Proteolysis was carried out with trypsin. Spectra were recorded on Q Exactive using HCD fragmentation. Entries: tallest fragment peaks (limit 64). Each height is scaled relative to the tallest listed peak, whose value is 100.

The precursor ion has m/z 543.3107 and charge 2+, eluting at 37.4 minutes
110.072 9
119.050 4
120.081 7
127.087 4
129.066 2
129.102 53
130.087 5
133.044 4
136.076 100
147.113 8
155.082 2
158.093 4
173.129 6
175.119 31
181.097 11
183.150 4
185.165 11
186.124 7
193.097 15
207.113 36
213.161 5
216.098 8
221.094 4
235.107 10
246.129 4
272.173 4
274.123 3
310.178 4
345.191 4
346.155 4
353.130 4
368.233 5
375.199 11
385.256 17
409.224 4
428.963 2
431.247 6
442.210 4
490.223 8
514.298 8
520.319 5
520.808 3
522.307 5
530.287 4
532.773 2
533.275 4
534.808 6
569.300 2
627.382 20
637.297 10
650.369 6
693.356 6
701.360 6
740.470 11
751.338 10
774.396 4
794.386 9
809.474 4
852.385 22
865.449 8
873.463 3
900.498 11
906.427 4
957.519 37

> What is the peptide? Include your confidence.
KGC(cam)ILEPIR
Confidence: confident

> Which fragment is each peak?
- 133.04: immonium C(cam)
- 158.09: y1-NH3
- 175.12: y1
- 186.12: b2
- 346.16: b3
- 368.23: y3-NH3
- 385.26: y3
- 442.21: b4-NH3
- 514.30: y4
- 627.38: y5
- 701.36: b6
- 740.47: y6
- 900.50: y7
- 957.52: y8

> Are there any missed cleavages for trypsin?
1 (after K1).

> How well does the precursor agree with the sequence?
The calculated m/z equals 543.3104; accordingly, the error equals +0.5 ppm.